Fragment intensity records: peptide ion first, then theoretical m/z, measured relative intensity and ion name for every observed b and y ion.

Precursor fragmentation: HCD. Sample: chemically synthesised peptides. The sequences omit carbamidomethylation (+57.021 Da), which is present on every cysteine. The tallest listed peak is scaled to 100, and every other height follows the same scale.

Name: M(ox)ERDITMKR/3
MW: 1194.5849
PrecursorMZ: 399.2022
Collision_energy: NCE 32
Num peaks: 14
175.119 58 y1
217.631 13 y3^2
268.155 23 y4^2
274.610 16 b4^2
303.214 49 y2
324.697 17 y5^2
434.254 100 y3
460.261 14 y7^2
524.782 21 y8^2
535.302 98 y4
548.213 53 b4
648.386 5 y5
661.297 17 b5
762.345 5 b6

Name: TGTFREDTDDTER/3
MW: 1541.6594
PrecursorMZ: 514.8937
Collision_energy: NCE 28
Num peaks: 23
159.076 21 b2
175.119 5 y1
260.124 4 b3
260.622 1 y4^2
304.162 3 y2
318.135 1 y5^2
368.659 2 y6^2
404.185 2 b7^2
405.209 16 y3
454.709 1 b8^2
512.223 2 b9^2
520.236 22 y4
568.744 10 y9^2
569.736 2 b10^2
635.263 19 y5
642.279 48 y10^2
692.802 100 y11^2
721.313 90 y12^2
736.311 9 y6
807.363 4 b7
851.338 2 y7
908.411 1 b8
980.380 3 y8

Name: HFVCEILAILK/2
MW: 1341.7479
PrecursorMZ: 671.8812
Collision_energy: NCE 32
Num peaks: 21
147.113 34 y1
260.197 42 y2
285.135 100 b2
373.281 16 y3
384.203 16 b3
393.684 17 b6^2
444.318 18 y4
450.226 32 b7^2
480.283 4 y8^2
485.744 16 b8^2
557.402 9 y5
670.486 10 y6
673.276 18 b5
786.360 45 b6
899.444 24 b7
959.559 34 y8
970.482 91 b8
1058.628 77 y9
1083.566 37 b9
1196.650 9 b10
1205.696 37 y10

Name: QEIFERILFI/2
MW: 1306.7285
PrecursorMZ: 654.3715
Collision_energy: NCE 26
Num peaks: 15
132.102 31 y1
258.108 41 b2
279.170 100 y2
371.193 9 b3
458.748 13 b7^2
515.290 26 b8^2
588.824 25 b9^2
661.440 16 y5
790.482 29 y6
803.405 11 b6
916.489 15 b7
937.551 86 y7
1029.573 61 b8
1050.635 73 y8
1176.641 15 b9